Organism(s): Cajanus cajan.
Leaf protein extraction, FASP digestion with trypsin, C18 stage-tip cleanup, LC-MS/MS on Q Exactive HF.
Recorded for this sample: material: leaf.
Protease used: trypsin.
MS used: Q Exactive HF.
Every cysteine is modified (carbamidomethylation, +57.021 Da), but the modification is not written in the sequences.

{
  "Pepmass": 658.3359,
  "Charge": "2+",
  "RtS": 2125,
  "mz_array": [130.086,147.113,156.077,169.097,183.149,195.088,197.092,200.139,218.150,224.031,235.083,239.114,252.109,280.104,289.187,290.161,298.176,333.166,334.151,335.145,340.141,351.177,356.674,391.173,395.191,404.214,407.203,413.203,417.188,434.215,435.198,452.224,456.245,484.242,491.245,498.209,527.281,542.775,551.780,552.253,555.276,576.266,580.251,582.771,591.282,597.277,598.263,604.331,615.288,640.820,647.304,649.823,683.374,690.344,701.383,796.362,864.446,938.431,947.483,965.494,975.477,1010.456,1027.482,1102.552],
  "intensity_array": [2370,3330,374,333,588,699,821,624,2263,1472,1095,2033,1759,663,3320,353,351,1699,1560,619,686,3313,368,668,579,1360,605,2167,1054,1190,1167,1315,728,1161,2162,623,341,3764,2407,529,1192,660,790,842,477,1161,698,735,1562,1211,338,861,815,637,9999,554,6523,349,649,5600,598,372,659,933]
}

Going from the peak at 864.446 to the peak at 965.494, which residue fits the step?
Here the gap is 101.048, a match for threonine (T) with its residue mass of 101.048.

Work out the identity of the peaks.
[(147.113, "y1"), (218.150, "y2"), (289.187, "y3"), (404.214, "y4"), (491.245, "y5"), (604.331, "y6"), (701.383, "y7"), (864.446, "y8"), (965.494, "y9"), (1102.552, "y10"), (551.780, "y10^2"), (351.177, "b3"), (452.224, "b4"), (615.288, "b5"), (356.674, "b6^2"), (1027.482, "b9"), (130.086, "y1-NH3"), (200.139, "y2-H2O"), (683.374, "y7-H2O"), (947.483, "y9-H2O"), (542.775, "y10-H2O^2"), (197.092, "b2-NH3"), (333.166, "b3-H2O"), (334.151, "b3-NH3"), (434.215, "b4-H2O"), (435.198, "b4-NH3"), (597.277, "b5-H2O"), (598.263, "b5-NH3"), (1010.456, "b9-NH3"), (649.823, "precursor-NH3^2"), (239.114, "internal-HT"), (252.109, "internal-NH"), (298.176, "internal-PLS"), (413.203, "internal-PLSD"), (484.242, "internal-PLSDA"), (555.276, "internal-PLSDAA")]

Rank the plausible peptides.
1. VNHTYPLSDAAK - 99%

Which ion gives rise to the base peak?
The ion y7 accounts for m/z 701.383: the last 7 residues (PLSDAAK), charge 1+.

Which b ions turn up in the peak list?
b3, b4, b5, b6 and b9.

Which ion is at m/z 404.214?
The m/z 404.214 peak is y4, meaning the last 4 residues (DAAK), charge 1+.